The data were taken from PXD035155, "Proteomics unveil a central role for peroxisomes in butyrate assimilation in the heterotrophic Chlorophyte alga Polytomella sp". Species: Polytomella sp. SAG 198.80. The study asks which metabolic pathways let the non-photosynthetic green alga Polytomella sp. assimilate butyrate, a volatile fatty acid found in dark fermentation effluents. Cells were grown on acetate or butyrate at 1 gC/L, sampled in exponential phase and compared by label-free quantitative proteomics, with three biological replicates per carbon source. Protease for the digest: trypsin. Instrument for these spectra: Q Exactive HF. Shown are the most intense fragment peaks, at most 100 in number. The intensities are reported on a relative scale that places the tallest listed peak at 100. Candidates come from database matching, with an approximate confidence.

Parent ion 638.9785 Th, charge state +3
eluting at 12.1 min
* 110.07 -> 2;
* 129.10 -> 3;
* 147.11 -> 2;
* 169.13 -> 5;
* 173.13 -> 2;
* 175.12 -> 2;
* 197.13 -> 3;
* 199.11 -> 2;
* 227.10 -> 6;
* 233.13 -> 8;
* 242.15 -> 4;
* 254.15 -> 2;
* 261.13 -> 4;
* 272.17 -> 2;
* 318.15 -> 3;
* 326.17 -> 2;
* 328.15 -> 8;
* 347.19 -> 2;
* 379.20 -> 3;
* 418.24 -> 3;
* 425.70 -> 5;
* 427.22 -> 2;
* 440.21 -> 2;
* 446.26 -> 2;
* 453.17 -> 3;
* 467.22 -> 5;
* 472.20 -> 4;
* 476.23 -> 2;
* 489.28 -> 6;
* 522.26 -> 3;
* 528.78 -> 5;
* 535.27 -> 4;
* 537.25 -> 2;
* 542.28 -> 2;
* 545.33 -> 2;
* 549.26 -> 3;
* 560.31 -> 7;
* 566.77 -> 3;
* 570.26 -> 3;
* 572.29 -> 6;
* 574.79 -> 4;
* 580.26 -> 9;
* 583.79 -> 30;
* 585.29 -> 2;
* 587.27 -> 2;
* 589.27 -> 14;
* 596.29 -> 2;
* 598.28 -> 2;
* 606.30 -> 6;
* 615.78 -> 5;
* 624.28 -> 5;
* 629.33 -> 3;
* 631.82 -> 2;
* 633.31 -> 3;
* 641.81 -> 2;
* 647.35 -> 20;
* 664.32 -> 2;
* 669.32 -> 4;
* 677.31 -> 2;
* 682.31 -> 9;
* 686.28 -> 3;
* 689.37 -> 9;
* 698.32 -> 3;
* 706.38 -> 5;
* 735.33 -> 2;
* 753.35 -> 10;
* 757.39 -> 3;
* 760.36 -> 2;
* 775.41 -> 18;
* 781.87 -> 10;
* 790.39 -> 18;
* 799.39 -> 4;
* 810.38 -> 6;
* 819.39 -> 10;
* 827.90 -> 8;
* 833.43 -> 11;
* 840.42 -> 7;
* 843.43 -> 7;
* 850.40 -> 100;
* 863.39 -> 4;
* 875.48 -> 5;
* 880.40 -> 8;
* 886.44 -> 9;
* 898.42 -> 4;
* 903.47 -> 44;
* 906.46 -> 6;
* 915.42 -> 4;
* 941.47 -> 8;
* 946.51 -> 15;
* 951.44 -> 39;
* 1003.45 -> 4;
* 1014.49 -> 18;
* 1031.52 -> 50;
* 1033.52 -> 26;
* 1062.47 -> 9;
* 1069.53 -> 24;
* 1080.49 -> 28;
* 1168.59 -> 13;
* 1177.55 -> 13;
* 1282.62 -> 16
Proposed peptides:
* M[+15.9949]IGW[+15.9949]LNHQQQSAATAAR - likely
Observed mass: 1913.914 Da
Interpreted peaks: 175.12: y1 +R, 418.24: y4 +TAA, 489.28: y5 +A, 560.31: y6 +A, 647.35: y7 +S, 775.41: y8 +Q, 903.47: y9 +Q, 1031.52: y10 +Q, 1168.59: y11 +H, 1282.62: y12 +N, 641.81: y12++, 799.39: y14++ +W[+15.9949]L, 827.90: y15++ +G, 261.13: b2 +M[+15.9949]I, 318.15: b3 +G, 633.31: b5 +W[+15.9949]L, 629.33: y7-H2O, 757.39: y8-H2O, 379.20: y8-H2O++, 886.44: y9-NH3, 1014.49: y10-NH3, 790.39: y14-H2O++, 819.39: y15-NH3++, 197.13: b2-CH4SO, 254.15: b3-CH4SO, 669.32: b11-H2O++, 233.13: a2, 110.07: H immonium